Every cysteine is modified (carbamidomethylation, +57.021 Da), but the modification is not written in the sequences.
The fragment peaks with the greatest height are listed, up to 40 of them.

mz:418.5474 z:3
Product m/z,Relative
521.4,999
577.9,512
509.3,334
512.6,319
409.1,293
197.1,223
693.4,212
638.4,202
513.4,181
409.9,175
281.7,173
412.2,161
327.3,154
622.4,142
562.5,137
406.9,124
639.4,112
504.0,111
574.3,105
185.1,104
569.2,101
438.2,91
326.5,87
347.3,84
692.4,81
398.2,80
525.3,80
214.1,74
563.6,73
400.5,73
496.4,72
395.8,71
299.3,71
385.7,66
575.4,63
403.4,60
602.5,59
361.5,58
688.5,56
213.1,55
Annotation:
562.5 y4
281.7 y4++
395.8 y6++
521.4 y8++
577.9 y9++
213.1 b2
327.3 b3
692.4 b6
185.1 a2
299.3 a3
Putative peptide: VINHLDYHDK [very strong]
Monoisotopic mass: 1252.6200 Da
Intensity explained: 38%
Source protein: Aspartokinase (thrA, A0A0H3KCK0)
Order taken from the database: L5-D6, Y7-K10

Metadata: The sample material stems from Staphylococcus aureus subsp. aureus str. Newman. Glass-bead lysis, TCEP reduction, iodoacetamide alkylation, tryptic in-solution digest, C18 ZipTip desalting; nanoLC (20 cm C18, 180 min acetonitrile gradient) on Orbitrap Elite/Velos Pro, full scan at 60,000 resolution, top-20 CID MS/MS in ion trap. Experimental condition: strain: Newman; material: cells; medium: chemically defined medium without methionine; treatment: methionine addition after methionine deprivation; dose: 10 mM methionine; time: 240 min after methionine addition; method: Orbitrap Elite, label-free. Peptides were produced with trypsin as the protease. The spectra were recorded with CID fragmentation. Low-resolution MS/MS; allow 0.5 m/z on fragment masses.